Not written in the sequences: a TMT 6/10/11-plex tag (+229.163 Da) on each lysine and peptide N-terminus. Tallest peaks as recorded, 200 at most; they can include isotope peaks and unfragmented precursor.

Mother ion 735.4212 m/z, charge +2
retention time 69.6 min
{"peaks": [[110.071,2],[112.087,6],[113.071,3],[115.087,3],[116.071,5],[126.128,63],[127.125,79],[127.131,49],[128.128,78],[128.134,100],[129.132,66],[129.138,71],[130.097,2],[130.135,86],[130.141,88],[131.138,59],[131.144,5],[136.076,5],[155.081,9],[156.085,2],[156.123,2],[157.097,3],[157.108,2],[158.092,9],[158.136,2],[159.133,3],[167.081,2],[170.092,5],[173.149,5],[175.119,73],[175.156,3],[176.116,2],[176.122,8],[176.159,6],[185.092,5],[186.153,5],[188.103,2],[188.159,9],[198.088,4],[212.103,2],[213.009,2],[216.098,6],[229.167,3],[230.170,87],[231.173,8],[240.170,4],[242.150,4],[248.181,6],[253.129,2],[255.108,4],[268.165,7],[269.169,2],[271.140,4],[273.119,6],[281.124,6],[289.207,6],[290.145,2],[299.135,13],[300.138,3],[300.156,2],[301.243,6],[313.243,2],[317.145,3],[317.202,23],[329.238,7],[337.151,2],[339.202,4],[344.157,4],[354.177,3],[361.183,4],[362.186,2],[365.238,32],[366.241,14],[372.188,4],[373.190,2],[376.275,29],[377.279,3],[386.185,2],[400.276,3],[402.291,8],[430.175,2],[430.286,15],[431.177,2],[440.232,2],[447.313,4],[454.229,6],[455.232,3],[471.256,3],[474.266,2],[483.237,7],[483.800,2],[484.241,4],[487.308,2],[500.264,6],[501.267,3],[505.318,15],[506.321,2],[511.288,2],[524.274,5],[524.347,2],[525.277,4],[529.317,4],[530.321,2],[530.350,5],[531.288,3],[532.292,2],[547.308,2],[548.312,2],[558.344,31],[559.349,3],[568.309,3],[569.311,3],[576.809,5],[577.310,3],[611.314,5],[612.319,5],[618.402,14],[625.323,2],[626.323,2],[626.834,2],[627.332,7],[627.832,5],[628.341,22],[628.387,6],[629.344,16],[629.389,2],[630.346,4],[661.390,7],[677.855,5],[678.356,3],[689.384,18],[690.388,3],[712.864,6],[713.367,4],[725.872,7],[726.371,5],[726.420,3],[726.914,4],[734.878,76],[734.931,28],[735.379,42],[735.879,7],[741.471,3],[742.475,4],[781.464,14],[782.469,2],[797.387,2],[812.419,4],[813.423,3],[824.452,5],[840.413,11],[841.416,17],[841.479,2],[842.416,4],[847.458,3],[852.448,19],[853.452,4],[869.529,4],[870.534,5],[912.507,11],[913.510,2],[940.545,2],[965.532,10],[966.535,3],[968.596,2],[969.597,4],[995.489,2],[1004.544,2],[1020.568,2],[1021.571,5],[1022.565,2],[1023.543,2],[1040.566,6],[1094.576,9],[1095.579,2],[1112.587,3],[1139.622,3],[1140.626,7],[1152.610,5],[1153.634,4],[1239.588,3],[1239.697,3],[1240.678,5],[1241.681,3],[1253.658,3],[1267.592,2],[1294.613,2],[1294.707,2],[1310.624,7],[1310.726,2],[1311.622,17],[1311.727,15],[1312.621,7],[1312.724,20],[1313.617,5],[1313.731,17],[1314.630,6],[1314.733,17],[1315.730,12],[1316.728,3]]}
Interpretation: SLQMYLEK
Assignment confidence: 0.99
Theoretical neutral mass: 1468.8365 Da
Precursor mass error: -5.9 ppm
Protein match: Enoyl-CoA delta isomerase 1, mitochondrial (ECI1, A0A9L0T0L9)
Position in protein: 473-480
Protein's organism: Equus caballus
Residues whose order the peaks leave open: none
Peak annotations:
* 376.275 = y1
* 505.318 = y2
* 618.402 = y3
* 781.464 = y4
* 912.507 = y5
* 1040.566 = y6
* 317.202 = b1
* 430.286 = b2
* 558.344 = b3
* 689.384 = b4
* 852.448 = b5
* 965.532 = b6
* 1094.576 = b7
* 487.308 = y2-H2O
* 1023.543 = y6-NH3
* 289.207 = a1
* 402.291 = a2
* 530.350 = a3
* 661.390 = a4
* 824.452 = a5
* 726.420 = precursor-H2O^2
* 726.914 = precursor-NH3^2
* 373.190 = int LQM
* 136.076 = Imm-Y
* 230.170 = cleaved tag
* 126.128 = reporter ion
* 127.125 = reporter ion
* 127.131 = reporter ion
* 128.128 = reporter ion
* 128.134 = reporter ion
* 129.132 = reporter ion
* 129.138 = reporter ion
* 130.135 = reporter ion
* 130.141 = reporter ion
* 131.138 = reporter ion
* 131.144 = reporter ion
* 231.173 = cleaved tag M+1
* 377.279 = y1 M+1
* 506.321 = y2 M+1
* 559.349 = b3 M+1
* 690.388 = b4 M+1
* 782.469 = y4 M+1
* 853.452 = b5 M+1
* 913.510 = y5 M+1
* 966.535 = b6 M+1
* 1095.579 = b7 M+1
Looks chimeric with: VAEVLQVPPMR (2+), giving y1 175.119, b2 400.276, y4 500.264, b3 529.317, b4 628.387, b5 741.471, b6 869.529, b7 968.596, y10 1139.622

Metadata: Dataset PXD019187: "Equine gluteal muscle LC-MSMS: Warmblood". The sample is from Equus caballus. Recorded for this sample: strain: Warmblood; material: gluteus medius muscle; mixed groups: myofibrillar myopathy and control horses in one TMT10 set; extract: RIPA buffer protein extract, tryptic peptides. For digestion, trypsin was used. The spectra were recorded on Q Exactive HF.